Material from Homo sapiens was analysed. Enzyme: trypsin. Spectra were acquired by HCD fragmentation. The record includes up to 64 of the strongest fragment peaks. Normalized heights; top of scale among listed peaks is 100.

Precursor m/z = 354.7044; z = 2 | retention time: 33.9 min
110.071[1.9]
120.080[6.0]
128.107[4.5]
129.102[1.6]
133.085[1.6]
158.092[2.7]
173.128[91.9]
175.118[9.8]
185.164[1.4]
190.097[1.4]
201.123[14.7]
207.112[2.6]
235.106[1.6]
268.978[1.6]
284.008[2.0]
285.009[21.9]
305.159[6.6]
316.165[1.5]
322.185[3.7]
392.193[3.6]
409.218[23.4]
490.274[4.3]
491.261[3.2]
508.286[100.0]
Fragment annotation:
175.118	y1 +R
322.185	y2 +F
409.218	y3 +S
508.286	y4 +V
201.123	b2 +SI
158.092	y1-NH3
305.159	y2-NH3
392.193	y3-NH3
490.274	y4-H2O
491.261	y4-NH3
173.128	a2
207.112	SF-CO internal
235.106	SF internal
120.080	imm F
Potential peptides:
- SIVSFR: good, 95%
Modifications: none
Elemental formula: C32H53N9O9
Calculated mass: 707.3966 Da
Mass error: -3.4 ppm
Share of listed intensity explained: 87%
Order not fixed by the main ion series: S1-I2